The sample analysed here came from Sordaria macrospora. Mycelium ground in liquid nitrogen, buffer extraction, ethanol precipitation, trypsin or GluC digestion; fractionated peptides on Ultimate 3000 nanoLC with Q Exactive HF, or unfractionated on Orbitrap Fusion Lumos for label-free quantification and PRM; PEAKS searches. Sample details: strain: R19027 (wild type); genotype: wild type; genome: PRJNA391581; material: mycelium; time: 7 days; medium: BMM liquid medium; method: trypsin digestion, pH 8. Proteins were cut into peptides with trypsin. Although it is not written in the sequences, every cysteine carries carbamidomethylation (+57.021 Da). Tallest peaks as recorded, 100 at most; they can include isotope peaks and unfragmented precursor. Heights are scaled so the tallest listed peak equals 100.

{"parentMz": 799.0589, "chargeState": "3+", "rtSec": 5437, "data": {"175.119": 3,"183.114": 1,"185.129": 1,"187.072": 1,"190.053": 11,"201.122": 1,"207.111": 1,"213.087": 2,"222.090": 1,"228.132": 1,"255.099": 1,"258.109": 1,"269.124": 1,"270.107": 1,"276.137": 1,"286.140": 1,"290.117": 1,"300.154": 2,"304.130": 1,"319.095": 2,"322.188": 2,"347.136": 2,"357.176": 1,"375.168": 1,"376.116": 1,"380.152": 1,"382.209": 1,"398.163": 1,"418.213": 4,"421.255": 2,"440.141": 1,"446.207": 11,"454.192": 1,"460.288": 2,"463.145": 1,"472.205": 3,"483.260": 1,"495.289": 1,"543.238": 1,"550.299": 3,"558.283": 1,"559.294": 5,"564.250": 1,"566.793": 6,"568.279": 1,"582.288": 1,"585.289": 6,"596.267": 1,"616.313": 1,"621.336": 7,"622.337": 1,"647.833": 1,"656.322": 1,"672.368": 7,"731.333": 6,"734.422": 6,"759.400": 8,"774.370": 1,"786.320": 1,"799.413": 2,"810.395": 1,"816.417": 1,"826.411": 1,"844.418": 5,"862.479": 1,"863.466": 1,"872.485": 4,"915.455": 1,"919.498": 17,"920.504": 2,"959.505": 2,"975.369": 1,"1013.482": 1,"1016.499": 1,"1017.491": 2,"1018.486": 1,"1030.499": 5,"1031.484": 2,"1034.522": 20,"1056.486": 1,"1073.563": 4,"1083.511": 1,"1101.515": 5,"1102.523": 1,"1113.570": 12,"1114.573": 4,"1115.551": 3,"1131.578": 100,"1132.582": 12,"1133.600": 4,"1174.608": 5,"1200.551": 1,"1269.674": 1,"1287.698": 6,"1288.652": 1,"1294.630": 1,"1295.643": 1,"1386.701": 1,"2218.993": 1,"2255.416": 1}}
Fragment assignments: y1 +R (175.119) | y2 +F (322.188) | y3 +V (421.255) | y4 +E (550.299) | y5 +A (621.336) | y6 +L (734.422) | y7 +Q (862.479) | y8 +G (919.498) | y9 +N(deam) (1034.522) | y10 +P (1131.578) | y11 +Y (1294.630) | y11++ (647.833) | b3 +AAM(ox) (290.117) | b4 +G (347.136) | b5 +V (446.207) | b6 +I (559.294) | b7 +G (616.313) | b8 +D (731.333) | b9 +L (844.418) | b10 +A (915.455) | b11 +D (1030.499) | b12 +A (1101.515) | y9-H2O (1016.499) | y9-NH3 (1017.491) | y10-H2O (1113.570) | b5-CH4SO (382.209) | b6-CH4SO (495.289) | b9-H2O (826.411) | b12-H2O (1083.511) | a5 (418.213) | int LA (185.129) | int AD (187.072) | int PN(deam) (213.087) | int ADA (258.109) | int PN(deam)G (270.107) | int IGD (286.140) | int DLA (300.154) | int M(ox)GV (304.130) | int GDLA (357.176) | int AM(ox)GV (375.168) | int PN(deam)GQLA (582.288) | y5 isotope (622.337) | y8 isotope (920.504) | y9-NH3 isotope (1018.486) | b12 isotope (1102.523) | y10-H2O isotope (1114.573) | y10 isotope (1132.582) | y11 isotope (1295.643)
Best match: AAM(ox)GVIGDLADAYPN(deam)GQLAEVFR
Conf.: 0.40
Other candidates: none
Measured neutral mass: 2394.155 Da